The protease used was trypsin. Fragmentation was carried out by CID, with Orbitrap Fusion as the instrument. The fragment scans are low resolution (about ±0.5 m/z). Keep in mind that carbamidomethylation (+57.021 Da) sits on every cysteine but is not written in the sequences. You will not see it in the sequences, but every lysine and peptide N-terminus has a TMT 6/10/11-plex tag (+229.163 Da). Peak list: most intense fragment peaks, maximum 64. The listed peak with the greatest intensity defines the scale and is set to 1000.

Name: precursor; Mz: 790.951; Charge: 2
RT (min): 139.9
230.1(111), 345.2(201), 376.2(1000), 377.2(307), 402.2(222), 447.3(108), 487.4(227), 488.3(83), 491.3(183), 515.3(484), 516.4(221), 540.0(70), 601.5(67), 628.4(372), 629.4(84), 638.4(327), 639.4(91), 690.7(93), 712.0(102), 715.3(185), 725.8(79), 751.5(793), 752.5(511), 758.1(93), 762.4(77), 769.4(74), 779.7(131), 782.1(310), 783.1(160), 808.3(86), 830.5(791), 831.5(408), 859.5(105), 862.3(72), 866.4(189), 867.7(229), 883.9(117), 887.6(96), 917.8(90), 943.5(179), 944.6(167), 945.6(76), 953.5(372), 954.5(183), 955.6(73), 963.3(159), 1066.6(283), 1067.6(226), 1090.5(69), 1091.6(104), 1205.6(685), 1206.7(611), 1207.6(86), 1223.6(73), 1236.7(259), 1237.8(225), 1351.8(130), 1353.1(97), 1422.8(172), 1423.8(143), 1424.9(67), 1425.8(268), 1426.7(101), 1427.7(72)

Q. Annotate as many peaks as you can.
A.
345.2 → b1
376.2 → y1
377.2 → y1 iso1
402.2 → b2
487.4 → a3
491.3 → y2
515.3 → b3
516.4 → b3 iso1
628.4 → b4
629.4 → b4 iso1
638.4 → y3
639.4 → y3 iso1
715.3 → b5
751.5 → y4
782.1 → precursor-H2O²⁺
830.5 → b6
831.5 → b6 iso1
866.4 → y5
943.5 → b7
953.5 → y6
954.5 → y6 iso1
1066.6 → y7
1067.6 → y7 iso1
1090.5 → b8
1205.6 → b9
1206.7 → b9 iso1
1236.7 → y9
1237.8 → y9 iso1

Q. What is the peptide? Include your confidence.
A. DGIISDIFDK
Conf.: very strong